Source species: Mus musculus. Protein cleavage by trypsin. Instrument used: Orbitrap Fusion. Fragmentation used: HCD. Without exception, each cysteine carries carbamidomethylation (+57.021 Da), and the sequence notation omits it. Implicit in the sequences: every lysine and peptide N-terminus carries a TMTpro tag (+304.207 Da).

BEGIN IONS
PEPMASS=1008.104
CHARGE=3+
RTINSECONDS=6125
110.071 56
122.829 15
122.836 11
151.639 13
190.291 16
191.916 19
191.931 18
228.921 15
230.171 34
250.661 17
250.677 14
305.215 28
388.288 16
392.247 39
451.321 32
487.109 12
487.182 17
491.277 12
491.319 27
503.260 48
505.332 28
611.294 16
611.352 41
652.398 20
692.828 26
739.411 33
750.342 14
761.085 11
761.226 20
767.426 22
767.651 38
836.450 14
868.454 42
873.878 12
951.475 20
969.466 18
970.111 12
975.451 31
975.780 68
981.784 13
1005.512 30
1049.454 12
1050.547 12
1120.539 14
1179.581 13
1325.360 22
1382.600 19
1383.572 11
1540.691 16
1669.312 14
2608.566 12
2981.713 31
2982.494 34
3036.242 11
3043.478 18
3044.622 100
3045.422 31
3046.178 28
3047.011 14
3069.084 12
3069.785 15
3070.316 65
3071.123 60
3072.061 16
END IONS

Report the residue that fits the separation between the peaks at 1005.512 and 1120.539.
Observed difference: 115.027. Matching residue: aspartate (D). Residue mass: 115.027.

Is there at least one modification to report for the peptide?
Yes. To report: phosphorylation on S5.

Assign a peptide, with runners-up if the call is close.
SLFDS(+79.97)DVEMDDYTDHEQCK
P(correct): 0.99

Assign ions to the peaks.
451.321 [y1]; 611.352 [y2]; 739.411 [y3]; 868.454 [y4]; 1005.512 [y5]; 503.260 [y5(2+)]; 1120.539 [y6]; 611.294 [y7(2+)]; 692.828 [y8(2+)]; 750.342 [y9(2+)]; 392.247 [b1]; 505.332 [b2]; 652.398 [b3]; 767.426 [b4]; 1049.454 [b6]; 836.450 [b5-98]; 951.475 [b6-98]; 1050.547 [b7-98]; 1179.581 [b8-98]; 1540.691 [b11-98]; 975.451 [precursor-98(3+)]; 110.071 [Imm-H]; 305.215 [whole tag]; 975.780 [precursor-98(3+) 13C]